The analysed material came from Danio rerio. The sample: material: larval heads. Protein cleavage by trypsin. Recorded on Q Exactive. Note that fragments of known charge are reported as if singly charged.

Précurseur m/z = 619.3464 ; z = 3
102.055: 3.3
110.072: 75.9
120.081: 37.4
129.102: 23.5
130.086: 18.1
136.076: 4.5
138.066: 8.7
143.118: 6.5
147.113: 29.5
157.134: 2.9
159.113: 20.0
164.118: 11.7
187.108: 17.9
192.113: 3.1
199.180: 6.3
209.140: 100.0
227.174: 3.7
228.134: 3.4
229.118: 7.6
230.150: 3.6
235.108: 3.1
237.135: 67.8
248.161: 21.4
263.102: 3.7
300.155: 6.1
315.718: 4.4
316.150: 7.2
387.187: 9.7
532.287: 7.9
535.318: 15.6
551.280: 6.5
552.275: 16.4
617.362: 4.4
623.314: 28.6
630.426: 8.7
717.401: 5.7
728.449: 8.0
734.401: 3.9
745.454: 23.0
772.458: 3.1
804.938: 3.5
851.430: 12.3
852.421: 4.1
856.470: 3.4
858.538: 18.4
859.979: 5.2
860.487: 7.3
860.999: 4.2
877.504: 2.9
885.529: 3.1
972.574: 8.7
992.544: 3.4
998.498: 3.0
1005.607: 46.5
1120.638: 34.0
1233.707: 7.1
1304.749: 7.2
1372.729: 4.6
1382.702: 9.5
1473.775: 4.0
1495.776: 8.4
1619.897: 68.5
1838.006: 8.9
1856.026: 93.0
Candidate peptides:
* HVSVEALDFIDRLLTK (firm)
Modified residues: none; Calculated mass: 1855.0203 Da; Error: -1.6 ppm; Matched intensity: 88%; Bonds covered: 14 of 15; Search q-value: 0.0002; Protein: Titin isoform X1 (ttn.1, A0AC58GHJ4); Protein positions: 25811-25826; Protein's organism: Danio rerio; Precursor neutral mass: 1855.017 Da
Matched peaks:
y1	147.113
y2	248.161
y5	630.426
y5²⁺	315.718
y6	745.454
y7	858.538
y8	1005.607
y9	1120.638
y10	1233.707
y10²⁺	617.362
y11	1304.749
y12²⁺	717.401
y14	1619.897
y15²⁺	859.979
b2	237.135
b5	552.275
b6	623.314
b8	851.430
b9	998.498
b12	1382.702
b13	1495.776
b14²⁺	804.938
y1-H2O	129.102
y1-NH3	130.086
y2-H2O	230.150
a2	209.140
precursor	1856.026
internal VS-CO	159.113
internal VS	187.108
internal LL-CO	199.180
internal LL	227.174
internal VE	229.118
internal DF-CO	235.108
internal DF	263.102
internal VEA	300.155
internal SVE	316.150
internal SVEA	387.187
internal FIDR	532.287
imm(E)	102.055
imm(H)	110.072
imm(F)	120.081
y15²⁺ iso1	860.487